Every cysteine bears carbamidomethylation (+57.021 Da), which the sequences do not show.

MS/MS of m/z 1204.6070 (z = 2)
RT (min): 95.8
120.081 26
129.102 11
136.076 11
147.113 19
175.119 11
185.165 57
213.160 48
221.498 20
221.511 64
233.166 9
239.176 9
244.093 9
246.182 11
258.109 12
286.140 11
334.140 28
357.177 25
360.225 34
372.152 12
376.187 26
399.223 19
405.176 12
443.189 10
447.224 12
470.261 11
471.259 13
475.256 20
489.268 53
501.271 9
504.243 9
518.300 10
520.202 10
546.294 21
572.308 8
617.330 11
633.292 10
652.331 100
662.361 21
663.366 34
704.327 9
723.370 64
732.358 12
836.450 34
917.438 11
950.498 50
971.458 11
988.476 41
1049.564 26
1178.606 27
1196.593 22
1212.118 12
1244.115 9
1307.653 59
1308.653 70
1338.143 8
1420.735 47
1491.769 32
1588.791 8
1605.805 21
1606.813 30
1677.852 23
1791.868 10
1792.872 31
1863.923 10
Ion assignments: [(147.113, "y1 +K"), (246.182, "y2 +V"), (489.268, "y4 +EN"), (652.331, "y5 +Y"), (723.370, "y6 +A"), (836.450, "y7 +L"), (950.498, "y8 +N"), (1049.564, "y9 +V"), (1178.606, "y10 +E"), (1307.653, "y11 +E"), (1420.735, "y12 +I"), (1491.769, "y13 +A"), (1605.805, "y14 +N"), (1791.868, "y16 +DA"), (213.160, "b2 +VL"), (360.225, "b3 +F"), (475.256, "b4 +D"), (546.294, "b5 +A"), (617.330, "b6 +A"), (732.358, "b7 +D"), (917.438, "b9 +AN"), (988.476, "b10 +A"), (129.102, "y1-H2O"), (471.259, "y4-H2O"), (1588.791, "y14-NH3"), (185.165, "a2"), (518.300, "a5"), (244.093, "internal-EN"), (258.109, "internal-DAA"), (334.140, "internal-FDA"), (372.152, "internal-ADAN"), (376.187, "internal-LFD"), (405.176, "internal-FDAA"), (447.224, "internal-LFDA"), (120.081, "imm. F"), (136.076, "imm. Y"), (1308.653, "y11 iso1"), (1606.813, "y14 iso1")]
Best candidate: VLFDAADANAIEEVNLAYENVK
Estimated confidence: confident
Modifications: none; Mass error: +3.6 ppm; Explained intensity: 72%; Cleavages seen: 19 of 21; Source protein: Cytoplasmic dynein 1 heavy chain 1 (DYNC1H1, Q14204); Species: Homo sapiens; Precursor neutral mass: 2407.199 Da

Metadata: Species sampled: Homo sapiens. Recorded for this sample: material: kidney tissue; method: LC-MS/MS, Q Exactive HF. MS/MS fragmentation: HCD.